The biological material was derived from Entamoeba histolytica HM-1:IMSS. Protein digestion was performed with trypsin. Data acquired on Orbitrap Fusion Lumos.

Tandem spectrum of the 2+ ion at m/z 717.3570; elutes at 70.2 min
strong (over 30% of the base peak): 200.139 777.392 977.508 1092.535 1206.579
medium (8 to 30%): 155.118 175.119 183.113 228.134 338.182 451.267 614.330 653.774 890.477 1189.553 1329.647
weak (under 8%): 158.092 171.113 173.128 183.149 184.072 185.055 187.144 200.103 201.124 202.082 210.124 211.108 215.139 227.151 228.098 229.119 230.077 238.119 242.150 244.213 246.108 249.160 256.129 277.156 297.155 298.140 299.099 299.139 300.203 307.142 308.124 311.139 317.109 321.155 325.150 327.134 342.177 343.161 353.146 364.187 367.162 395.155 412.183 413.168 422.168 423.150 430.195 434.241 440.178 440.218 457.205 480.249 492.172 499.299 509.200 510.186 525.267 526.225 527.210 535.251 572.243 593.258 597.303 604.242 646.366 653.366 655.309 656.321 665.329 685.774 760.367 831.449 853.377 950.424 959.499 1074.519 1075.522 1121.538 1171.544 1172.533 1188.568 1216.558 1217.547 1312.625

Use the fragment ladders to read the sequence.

The precursor appears at m/z 717.3570 with charge 2+; its neutral mass is 1432.699 Da.

y ladder, read from the C-terminal end, beginning with water plus a proton (19.018):
y1 175.119: +156.101 = R
y2 338.182: +163.063 = Y
y3 451.267: +113.085 = L/I
y4 614.330: +163.063 = Y
y5 777.392: +163.062 = Y
y6 890.477: +113.085 = L/I
y7 977.508: +87.031 = S
y8 1092.535: +115.027 = D
y9 1206.579: +114.044 = N
From the last y ion to the intact peptide (MH+): 227.13 = a gap that fits A + R, or L/I + N, or Q + V (order open)

b series, N-terminal end first, starting from the mass of a proton (1.007):
b2 228.134: +227.127 = a gap that fits A + R, or L/I + N, or Q + V (order open)
b3 342.177: +114.043 = N
b4 457.205: +115.028 = D

Result: {227.127}NDSLYYLYR, incomplete where a mass is shown. Read L as L or I.

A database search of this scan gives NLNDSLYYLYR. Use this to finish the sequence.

227.127 Da is NL, whose residues add up to 227.127.
The peptide's calculated mass is 1432.699 Da.

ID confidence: confident, 99%
Assigned peaks: 175.119 = y1+ | 338.182 = y2+ | 451.267 = y3+ | 614.330 = y4+ | 777.392 = y5+ | 890.477 = y6+ | 977.508 = y7+ | 1092.535 = y8+ | 1206.579 = y9+ | 228.134 = b2+ | 342.177 = b3+ | 457.205 = b4+ | 158.092 = y1-NH3+ | 321.155 = y2-NH3+ | 434.241 = y3-NH3+ | 597.303 = y4-NH3+ | 760.367 = y5-NH3+ | 959.499 = y7-H2O+ | 480.249 = y7-H2O++ | 1074.519 = y8-H2O+ | 1188.568 = y9-H2O+ | 1189.553 = y9-NH3+ | 210.124 = b2-H2O+ | 211.108 = b2-NH3+ | 325.150 = b3-NH3+ | 440.178 = b4-NH3+ | 526.225 = b5-H2O+ | 527.210 = b5-NH3+ | 200.139 = a2+ | 173.128 = internal SL-CO | 183.113 = internal SL-H2O | 201.124 = internal SL | 202.082 = internal ND-CO | 230.077 = internal ND | 249.160 = internal LY-CO | 277.156 = internal LY | 299.099 = internal NDS-H2O | 299.139 = internal YY-CO | 317.109 = internal NDS | 327.134 = internal YY | 343.161 = internal LND | 364.187 = internal SLY | 430.195 = internal LNDS | 440.218 = internal LYY | 1075.522 = y8-H2O+ iso1